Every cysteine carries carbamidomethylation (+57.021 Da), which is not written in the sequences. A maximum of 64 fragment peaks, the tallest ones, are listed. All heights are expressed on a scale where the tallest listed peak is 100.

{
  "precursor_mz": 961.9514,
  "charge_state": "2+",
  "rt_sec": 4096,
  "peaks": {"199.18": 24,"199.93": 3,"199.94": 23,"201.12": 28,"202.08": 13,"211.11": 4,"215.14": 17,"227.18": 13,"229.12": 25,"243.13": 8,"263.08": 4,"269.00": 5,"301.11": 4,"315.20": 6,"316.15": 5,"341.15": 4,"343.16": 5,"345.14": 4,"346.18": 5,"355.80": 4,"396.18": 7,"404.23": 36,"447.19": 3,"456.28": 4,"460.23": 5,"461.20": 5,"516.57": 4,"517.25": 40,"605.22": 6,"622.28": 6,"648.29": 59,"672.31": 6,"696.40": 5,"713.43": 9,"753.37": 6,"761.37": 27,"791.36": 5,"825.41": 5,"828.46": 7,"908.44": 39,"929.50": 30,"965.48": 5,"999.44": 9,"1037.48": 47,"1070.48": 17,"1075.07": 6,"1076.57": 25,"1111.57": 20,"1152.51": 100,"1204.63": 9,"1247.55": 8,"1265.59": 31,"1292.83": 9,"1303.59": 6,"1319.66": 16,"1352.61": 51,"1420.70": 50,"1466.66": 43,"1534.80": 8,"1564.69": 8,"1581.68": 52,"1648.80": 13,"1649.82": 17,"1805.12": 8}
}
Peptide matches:
* EVIDNSIDEFIMGNGNR (99%)
PTMs: none | Formula: C80H127N23O30S | Theoretical neutral mass: 1921.8840 Da | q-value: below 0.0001 | Stretches of unproven order: E1-V2, N5-S6, G15-R17
Fragment assignments: 346.18: y_3, 460.23: y_4, 517.25: y_5, 648.29: y_6, 761.37: y_7, 908.44: y_8, 1037.48: y_9, 1152.51: y_10, 1265.59: y_11, 1466.66: y_13, 1581.68: y_14, 791.36: y_14++, 229.12: b_2, 211.11: b_2-H2O, 201.12: a_2, 202.08: internal-NS, 316.15: internal-SID, 343.16: internal-IDN

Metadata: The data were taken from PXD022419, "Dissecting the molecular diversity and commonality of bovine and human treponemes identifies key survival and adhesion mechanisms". Experimental condition: organism: Treponema phagedenis; material: cell pellet. Proteins were digested with trypsin. Instrument | Q Exactive.